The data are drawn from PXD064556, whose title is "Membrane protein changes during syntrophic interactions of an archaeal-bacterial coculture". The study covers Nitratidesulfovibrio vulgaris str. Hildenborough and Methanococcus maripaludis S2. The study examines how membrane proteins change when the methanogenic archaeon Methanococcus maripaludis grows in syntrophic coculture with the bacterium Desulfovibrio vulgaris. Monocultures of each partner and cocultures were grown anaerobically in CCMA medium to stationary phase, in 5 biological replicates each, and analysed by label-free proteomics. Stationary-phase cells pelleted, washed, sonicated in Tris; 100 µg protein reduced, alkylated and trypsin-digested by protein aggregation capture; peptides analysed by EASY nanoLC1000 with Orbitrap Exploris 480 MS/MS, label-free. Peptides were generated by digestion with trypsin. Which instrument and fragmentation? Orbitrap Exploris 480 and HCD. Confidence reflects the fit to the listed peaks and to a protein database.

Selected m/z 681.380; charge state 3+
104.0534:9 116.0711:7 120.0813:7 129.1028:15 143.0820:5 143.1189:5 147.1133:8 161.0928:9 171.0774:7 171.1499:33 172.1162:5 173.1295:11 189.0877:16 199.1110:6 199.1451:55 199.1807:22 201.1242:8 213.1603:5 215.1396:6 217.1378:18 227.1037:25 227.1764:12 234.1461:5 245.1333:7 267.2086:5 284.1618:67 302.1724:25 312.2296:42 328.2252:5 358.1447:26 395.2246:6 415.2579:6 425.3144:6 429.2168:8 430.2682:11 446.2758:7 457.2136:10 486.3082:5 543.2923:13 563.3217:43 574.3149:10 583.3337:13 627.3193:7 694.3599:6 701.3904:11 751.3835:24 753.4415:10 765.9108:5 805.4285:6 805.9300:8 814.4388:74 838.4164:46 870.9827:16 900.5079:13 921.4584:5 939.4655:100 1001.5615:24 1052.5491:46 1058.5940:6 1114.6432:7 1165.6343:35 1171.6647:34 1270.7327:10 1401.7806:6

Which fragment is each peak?
imm. M 104.0534 | imm. F 120.0813 | y1-H2O 129.1028 | y1 147.1133 | a2 161.0928 | b2-H2O 171.0774 | b2 189.0877 | b3-H2O 284.1618 | b3 302.1724 | internal TIL 328.2252 | internal PEM 358.1447 | b4 415.2579 | y4 446.2758 | internal PEMV 457.2136 | y5 583.3337 | internal PEMVGL 627.3193 | y13(2+) 701.3904 | y7 753.4415 | y14(2+) 765.9108 | y15-H2O(2+) 805.4285 | y15-NH3(2+) 805.9300 | y15(2+) 814.4388 | y16(2+) 870.9827 | y8 900.5079 | y9 1001.5615 | y10 1114.6432 | y11 1171.6647 | y12 1270.7327 | y13 1401.7806

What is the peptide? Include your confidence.
STILPEMVGLTFAVHNGKK, probability 0.99

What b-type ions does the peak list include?
b2, b3 and b4.

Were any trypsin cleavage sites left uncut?
Total missed: 1 (after K18).

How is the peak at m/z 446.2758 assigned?
The ion y4 accounts for m/z 446.2758: the last 4 residues (NGKK), charge 1+.